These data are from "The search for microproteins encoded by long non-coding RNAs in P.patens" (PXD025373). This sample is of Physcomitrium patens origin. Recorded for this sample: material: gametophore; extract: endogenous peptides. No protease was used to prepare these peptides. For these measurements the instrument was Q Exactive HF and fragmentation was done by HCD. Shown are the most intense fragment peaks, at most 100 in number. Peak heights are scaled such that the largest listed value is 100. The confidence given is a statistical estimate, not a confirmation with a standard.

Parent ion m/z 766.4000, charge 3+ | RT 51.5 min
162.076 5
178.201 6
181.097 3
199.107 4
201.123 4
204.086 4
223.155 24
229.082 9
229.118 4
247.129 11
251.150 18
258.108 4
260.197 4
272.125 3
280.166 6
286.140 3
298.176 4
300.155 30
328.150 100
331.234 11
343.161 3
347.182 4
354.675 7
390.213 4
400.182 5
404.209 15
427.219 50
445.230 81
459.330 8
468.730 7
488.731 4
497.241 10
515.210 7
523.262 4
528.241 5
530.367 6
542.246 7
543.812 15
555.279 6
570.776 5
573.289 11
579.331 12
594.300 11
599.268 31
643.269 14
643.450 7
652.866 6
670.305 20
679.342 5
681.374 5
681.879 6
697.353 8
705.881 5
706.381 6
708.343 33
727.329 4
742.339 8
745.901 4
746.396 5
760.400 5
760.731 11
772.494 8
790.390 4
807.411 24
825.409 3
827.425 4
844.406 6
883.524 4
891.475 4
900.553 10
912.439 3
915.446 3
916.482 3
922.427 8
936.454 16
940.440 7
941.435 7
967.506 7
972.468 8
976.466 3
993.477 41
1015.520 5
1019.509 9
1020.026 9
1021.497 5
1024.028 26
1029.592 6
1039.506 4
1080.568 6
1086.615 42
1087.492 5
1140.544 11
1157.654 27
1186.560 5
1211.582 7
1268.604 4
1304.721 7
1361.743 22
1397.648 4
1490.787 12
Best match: HINTGANVEGFAGEQELAKALK
Reliability: secure, 99%
Alternative assignments: nothing close
Molecular formula: C100H161N29O33 | Mass error: -1.3 ppm | Matched intensity: 51% | From protein: Malate dehydrogenase (LOC112280991, A0A2K1KPB8) | Position in protein: 78-99 | Protein's organism: Physcomitrium patens | Order taken from the database: N3-T4, L21-K22
Peak annotations:
int(VE-CO) 201.123
a2 223.155
int(VE) 229.118
b2 251.150
int(EQ) 258.108
y2 260.197
int(VEG) 286.140
y3 331.234
int(NVE) 343.161
b3-H2O 347.182
b7(2+) 354.675
int(NVEG) 400.182
b8(2+) 404.209
y4 459.330
b9(2+) 468.730
b10-NH3(2+) 488.731
b10(2+) 497.241
b5 523.262
y5 530.367
y10(2+) 543.812
b11(2+) 570.776
y11(2+) 579.331
b6 594.300
y6 643.450
y12(2+) 652.866
y13(2+) 681.374
y13(2+) iso1 681.879
b7 708.343
y14(2+) 745.901
y14(2+) iso1 746.396
p-H2O(3+) 760.400
p-NH3(3+) 760.731
y7 772.494
b8-NH3 790.390
b8 807.411
y8-NH3 883.524
y8 900.553
y18(2+) 916.482
b9 936.454
b10 993.477
y20-NH3(2+) 1015.520
b20(2+) 1019.509
y20(2+) 1024.028
y9 1029.592
y21(2+) 1080.568
y10 1086.615
b11 1140.544
y11 1157.654
b12 1211.582
b13 1268.604
y12 1304.721
y13 1361.743
b14 1397.648
y14 1490.787